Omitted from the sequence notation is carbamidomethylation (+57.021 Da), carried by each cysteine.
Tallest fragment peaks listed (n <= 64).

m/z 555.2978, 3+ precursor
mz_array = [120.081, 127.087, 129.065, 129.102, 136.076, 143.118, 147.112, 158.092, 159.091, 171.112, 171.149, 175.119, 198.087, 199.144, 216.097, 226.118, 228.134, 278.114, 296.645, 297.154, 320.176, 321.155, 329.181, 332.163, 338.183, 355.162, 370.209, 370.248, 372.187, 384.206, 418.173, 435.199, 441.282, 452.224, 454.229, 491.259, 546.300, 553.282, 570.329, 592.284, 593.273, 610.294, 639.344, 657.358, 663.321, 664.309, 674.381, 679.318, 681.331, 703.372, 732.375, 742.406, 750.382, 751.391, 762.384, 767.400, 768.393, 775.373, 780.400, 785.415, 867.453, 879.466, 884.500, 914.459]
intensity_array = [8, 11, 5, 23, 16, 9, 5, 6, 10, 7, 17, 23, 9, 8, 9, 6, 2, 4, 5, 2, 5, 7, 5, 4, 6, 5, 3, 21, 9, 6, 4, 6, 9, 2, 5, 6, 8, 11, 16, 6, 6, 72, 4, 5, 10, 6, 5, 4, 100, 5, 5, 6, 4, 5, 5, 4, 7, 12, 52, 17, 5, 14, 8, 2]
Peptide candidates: {"VVK(+43.01)AESQVVAGTNYR": "likely, 65%", "(+43.01)-VVKAESQVVAGTNYR": "long shot, 20%"}
The fragments leave the site open.
Protein: Cystatin (DPMN_056876, A0A9D4CTD3) | Location: 18-32 | Organism: Dreissena polymorpha | Observed mass: 1662.872 Da
What each peak is, taking the likeliest candidate: 129.065 [AG internal], 136.076 [immonium Y], 143.118 [VA-CO internal], 158.092 [y1-NH3], 171.112 [VA internal], 171.149 [a2], 175.119 [y1], 198.087 [SQ-H2O internal], 199.144 [b2], 216.097 [SQ internal], 228.134 [QV internal], 278.114 [NY internal], 296.645 [y5-H2O^2], 320.176 [b6-H2O^2], 321.155 [y2-NH3], 329.181 [b6^2], 332.163 [y6-H2O^2], 338.183 [y2], 370.248 [b3], 372.187 [K(+43.01)AE internal], 384.206 [b7-H2O^2], 435.199 [y3-NH3], 441.282 [b4], 452.224 [y3], 570.329 [b5], 592.284 [y5-H2O], 593.273 [y5-NH3], 610.294 [y5], 639.344 [b6-H2O], 657.358 [b6], 663.321 [y6-H2O], 664.309 [y6-NH3], 681.331 [y6], 762.384 [y7-H2O], 767.400 [b7-H2O], 768.393 [b7-NH3], 780.400 [y7], 785.415 [b7], 867.453 [b8-NH3], 879.466 [y8]

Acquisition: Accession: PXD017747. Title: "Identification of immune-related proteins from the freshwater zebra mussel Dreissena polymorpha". The material is from Dreissena polymorpha. The protease here was trypsin. The spectra were recorded on Q Exactive HF.